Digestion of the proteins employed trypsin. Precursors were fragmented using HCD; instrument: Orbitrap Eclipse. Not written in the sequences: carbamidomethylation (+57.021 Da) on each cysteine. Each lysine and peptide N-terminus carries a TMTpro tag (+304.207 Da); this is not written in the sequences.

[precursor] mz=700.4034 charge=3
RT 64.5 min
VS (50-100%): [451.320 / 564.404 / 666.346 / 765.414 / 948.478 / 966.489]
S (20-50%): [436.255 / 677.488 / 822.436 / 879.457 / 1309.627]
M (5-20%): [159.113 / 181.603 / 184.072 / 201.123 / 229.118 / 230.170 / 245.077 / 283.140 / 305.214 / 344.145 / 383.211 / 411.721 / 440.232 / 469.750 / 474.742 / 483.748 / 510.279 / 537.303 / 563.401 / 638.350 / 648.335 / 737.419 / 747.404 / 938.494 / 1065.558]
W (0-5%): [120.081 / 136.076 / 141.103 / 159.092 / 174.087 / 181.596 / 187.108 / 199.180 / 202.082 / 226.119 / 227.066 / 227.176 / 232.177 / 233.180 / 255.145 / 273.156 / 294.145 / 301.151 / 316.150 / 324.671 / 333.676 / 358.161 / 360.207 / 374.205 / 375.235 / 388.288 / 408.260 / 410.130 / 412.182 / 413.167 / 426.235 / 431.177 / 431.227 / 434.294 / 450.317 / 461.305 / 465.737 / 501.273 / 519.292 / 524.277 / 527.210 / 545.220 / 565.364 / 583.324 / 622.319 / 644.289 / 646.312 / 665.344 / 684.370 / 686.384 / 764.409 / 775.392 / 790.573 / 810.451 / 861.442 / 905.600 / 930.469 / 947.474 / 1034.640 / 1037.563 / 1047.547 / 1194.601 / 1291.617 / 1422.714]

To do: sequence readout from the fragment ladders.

The precursor, m/z 700.4034 with charge state 3+, has neutral mass 2098.188 Da.

y series, read from the C-terminus, starting from water plus a proton (19.018):
y1 451.320: +432.302 = K(+304.21)
y2 564.404: +113.084 = L/I
y3 677.488: +113.084 = L/I
y4 790.573: +113.085 = L/I
y5 905.600: +115.027 = D
y6 1034.640: +129.040 = E
MH+ exceeds the last y ion by 1064.56, corresponding to residues left unassigned

b fragments, read from the N-terminus, starting with one proton (1.007):
b1 436.255: +435.248 = M with the terminal +304.21
b2 537.303: +101.048 = T
b3 666.346: +129.043 = E
b4 765.414: +99.068 = V
b5 822.436: +57.022 = G
b6 879.457: +57.021 = G
b7 966.489: +87.032 = S
b8 1065.558: +99.069 = V
b9 1194.601: +129.043 = E
b10 1309.627: +115.026 = D
b11 1422.714: +113.087 = L/I
From the last b ion to the whole peptide (MH+ - H2O): 658.47 = residues left unassigned

Matched peptide: MTEVGGSVEDLILK. Calculated mass: 2098.184 Da. The ladders do not distinguish L from I.

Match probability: 99%
Ions assigned: 564.404 = y2 | 666.346 = b3 | 451.320 = y1 | 765.414 = b4 | 948.478 = b7-18 | 966.489 = b7 | 1309.627 = b10 | 677.488 = y3 | 879.457 = b6 | 822.436 = b5 | 436.255 = b1 | 537.303 = b2 | 344.145 = int(VED) | 737.419 = a4 | 938.494 = a7 | 305.214 = tag ion | 229.118 = int(EV) | 159.113 = int(SV-28) | 201.123 = int(EV-28) | 638.350 = a3 | 245.077 = int(ED) | 184.072 = int(GGS-18) | 747.404 = b4-18 | 1065.558 = b8 | 648.335 = b3-18 | 408.260 = a1 | 187.108 = int(SV) | 1194.601 = b9 | 1047.547 = b8-18 | 905.600 = y5 | 790.573 = y4 | 199.180 = int(LI-28) | 227.066 = int(ED-18) | 1034.640 = y6 | 519.292 = b2-18 | 202.082 = int(GGS) | 301.151 = int(VGGS) | 1422.714 = b11 | 1291.617 = b10-18 | 431.177 = int(SVED) | 358.161 = int(EDL) | 861.442 = b6-18 | 316.150 = int(SVE) | 1037.563 = a8 | 227.176 = int(LI) | 434.294 = y1-17